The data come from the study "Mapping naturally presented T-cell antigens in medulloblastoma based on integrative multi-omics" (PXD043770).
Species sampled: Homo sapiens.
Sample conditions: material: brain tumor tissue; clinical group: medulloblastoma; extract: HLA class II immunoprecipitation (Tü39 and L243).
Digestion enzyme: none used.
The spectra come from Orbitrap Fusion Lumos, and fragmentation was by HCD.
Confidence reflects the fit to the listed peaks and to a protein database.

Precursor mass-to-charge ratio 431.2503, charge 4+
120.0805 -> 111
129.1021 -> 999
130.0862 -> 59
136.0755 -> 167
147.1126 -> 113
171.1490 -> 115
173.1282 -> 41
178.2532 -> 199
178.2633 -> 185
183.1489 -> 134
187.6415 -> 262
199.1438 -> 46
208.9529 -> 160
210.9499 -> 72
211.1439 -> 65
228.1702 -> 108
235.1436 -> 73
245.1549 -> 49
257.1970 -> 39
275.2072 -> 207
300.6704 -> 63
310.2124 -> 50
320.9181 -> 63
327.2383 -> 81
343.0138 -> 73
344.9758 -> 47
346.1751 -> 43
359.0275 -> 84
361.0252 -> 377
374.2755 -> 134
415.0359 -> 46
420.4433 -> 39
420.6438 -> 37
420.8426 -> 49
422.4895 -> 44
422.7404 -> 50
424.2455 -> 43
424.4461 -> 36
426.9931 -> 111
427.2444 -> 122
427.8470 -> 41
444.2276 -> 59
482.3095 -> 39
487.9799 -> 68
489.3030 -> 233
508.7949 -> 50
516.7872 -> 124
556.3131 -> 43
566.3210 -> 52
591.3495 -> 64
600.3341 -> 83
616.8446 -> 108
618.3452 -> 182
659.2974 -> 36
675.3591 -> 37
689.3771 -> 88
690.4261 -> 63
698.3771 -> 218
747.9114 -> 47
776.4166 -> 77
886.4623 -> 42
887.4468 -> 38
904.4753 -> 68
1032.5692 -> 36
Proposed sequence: KVVYTVKQSAEDVKK (firm, 99%)
Modified residues: none
Calculated monoisotopic mass: 1720.9723 Da
Precursor error: -0.1 ppm
Matched intensity: 65%
Bond coverage: 13 of 14
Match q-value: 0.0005
Protein: Laminin subunit beta-1 (LAMB1, P07942)
Position in protein: 1674-1688
Taxon: Homo sapiens
Stretches of unproven order: K1-V2
Annotation:
129.1021  y1-H2O
130.0862  y1-NH3
136.0755  Y immonium
147.1126  y1
171.1490  internal VV-CO
187.6415  y3++
199.1438  internal VV
211.1439  b2-NH3
228.1702  b2
245.1549  y4++
257.1970  y2-H2O
275.2072  y2
300.6704  y5-H2O++
310.2124  b3-NH3
327.2383  b3
374.2755  y3
426.9931  prec-NH3++++
427.2444  prec-NH3++++ M+1
444.2276  y8-NH3++
489.3030  y4
508.7949  b9-NH3++
516.7872  y9++
566.3210  y10++
591.3495  b5
600.3341  y5-H2O
616.8446  y11++
618.3452  y5
689.3771  y6
698.3771  y12++
747.9114  y13++
776.4166  y7
886.4623  y8-H2O
887.4468  y8-NH3
904.4753  y8
1032.5692  y9